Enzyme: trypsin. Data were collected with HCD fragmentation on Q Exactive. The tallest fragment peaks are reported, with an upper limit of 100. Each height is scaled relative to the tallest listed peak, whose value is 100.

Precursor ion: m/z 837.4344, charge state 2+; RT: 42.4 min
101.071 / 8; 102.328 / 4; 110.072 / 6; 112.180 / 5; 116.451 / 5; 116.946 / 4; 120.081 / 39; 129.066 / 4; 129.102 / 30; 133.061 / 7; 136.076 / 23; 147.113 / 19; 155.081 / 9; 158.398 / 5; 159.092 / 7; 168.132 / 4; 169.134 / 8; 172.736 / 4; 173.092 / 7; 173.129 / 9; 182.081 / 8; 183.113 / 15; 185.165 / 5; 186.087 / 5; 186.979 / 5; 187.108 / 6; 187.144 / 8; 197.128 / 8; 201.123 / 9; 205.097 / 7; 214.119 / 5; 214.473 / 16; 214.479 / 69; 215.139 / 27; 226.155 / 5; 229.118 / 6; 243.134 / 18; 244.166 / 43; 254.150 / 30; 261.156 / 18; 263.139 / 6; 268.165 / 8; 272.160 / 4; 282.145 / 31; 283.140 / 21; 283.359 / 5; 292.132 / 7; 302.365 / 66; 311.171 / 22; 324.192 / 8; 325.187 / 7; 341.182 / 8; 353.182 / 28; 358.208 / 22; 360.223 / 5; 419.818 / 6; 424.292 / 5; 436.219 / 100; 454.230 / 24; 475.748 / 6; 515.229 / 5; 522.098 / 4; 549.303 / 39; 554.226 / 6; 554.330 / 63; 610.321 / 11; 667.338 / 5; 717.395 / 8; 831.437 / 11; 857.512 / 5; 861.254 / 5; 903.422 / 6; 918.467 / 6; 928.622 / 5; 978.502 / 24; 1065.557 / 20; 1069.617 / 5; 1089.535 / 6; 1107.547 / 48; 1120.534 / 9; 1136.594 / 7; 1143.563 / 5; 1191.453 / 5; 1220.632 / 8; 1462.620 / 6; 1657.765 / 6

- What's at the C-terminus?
  Lysine, K.

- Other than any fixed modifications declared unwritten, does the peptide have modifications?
  Yes. Mods: cyclisation to pyroglutamate on the N-terminus.

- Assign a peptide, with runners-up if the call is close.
  [-17.0265]-QAVATIEFNYPVNPK [0.99]

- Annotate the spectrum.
  436.219 b(5)-18, 554.330 y(5), 1107.547 y(9), 244.166 y(2), 549.303 b(6)-18, 120.081 imm. F, 282.145 b(3), 129.102 y(1)-18, 254.150 a(3), 353.182 b(4), 215.139 internal-TI, 978.502 y(8), 454.230 b(5), 136.076 imm. Y, 358.208 y(3), 311.171 internal-PVN, 147.113 y(1), 243.134 internal-IE, 831.437 y(7), 1120.534 b(10), 155.081 a(2), 1220.632 y(10), 197.128 internal-PV, 169.134 internal-PV-28, 187.144 internal-TI-28, 717.395 y(6), 341.182 y(3)-17, 101.071 imm. Q, 325.187 a(4), 173.092 internal-AT, 554.226 internal-EFNY, 1089.535 y(9)-18, 226.155 y(2)-18, 214.119 internal-VN, 272.160 internal-VAT

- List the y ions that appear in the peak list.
  y1, y2, y3, y5, y6, y7, y8, y9 and y10.

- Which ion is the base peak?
  At m/z 436.219: b(5)-18, corresponding to the first 5 residues (QAVAT), charge 1+ after loss of water.

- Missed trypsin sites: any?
  No.

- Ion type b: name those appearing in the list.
  b3, b4, b5 and b10.